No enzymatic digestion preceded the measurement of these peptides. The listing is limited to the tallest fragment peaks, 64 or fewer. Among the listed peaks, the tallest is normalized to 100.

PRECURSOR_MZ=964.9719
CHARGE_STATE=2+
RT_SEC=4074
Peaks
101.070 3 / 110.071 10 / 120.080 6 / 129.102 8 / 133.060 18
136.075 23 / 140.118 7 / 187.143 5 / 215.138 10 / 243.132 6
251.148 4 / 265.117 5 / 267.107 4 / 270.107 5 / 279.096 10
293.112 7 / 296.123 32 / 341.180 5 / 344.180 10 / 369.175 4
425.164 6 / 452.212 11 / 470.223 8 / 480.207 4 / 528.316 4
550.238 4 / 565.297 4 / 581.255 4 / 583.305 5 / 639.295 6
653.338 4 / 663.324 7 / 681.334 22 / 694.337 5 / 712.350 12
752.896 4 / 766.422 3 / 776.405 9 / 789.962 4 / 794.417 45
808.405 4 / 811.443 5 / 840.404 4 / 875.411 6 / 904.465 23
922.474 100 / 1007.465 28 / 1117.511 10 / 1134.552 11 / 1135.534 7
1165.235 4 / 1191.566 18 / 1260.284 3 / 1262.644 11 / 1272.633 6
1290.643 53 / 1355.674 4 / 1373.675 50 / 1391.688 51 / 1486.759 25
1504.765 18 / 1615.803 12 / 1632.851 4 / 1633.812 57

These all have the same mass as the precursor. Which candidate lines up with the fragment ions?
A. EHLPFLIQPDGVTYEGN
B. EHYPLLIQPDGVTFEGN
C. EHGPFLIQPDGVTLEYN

The answer is C, EHGPFLIQPDGVTLEYN. Count the b and y ions that match: 2 for A, 2 for B and 16 for C.

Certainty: very high
Fragment matches: {"b8": 922.474, "b15": 1633.812, "b12": 1290.643, "b13": 1391.688, "b13-H2O": 1373.675, "b7": 794.417, "y2": 296.123, "y9": 1007.465, "b14-H2O": 1486.759, "imm Y": 136.075, "b8-H2O": 904.465, "b6": 681.334, "b11": 1191.566, "y1": 133.060, "b14": 1504.765, "b15-H2O": 1615.803, "b10": 1134.552, "a12": 1262.644, "int TLE": 344.180, "int TL": 215.138, "imm H": 110.071, "y2-NH3": 279.096, "b7-H2O": 776.405, "int PDGVT": 470.223, "b6-H2O": 663.324, "int EY": 293.112, "y5": 639.295, "imm F": 120.080, "b12-H2O": 1272.633, "int LE": 243.132, "y3": 425.164, "int EY-CO": 265.117, "int TL-CO": 187.143, "int PDG": 270.107, "int PDGVTL": 583.305, "b5-H2O": 550.238, "b14++": 752.896, "b2": 267.107, "b15-H2O++": 808.405, "int PDGV": 369.175, "a6": 653.338, "a7": 766.422, "imm Q": 101.070}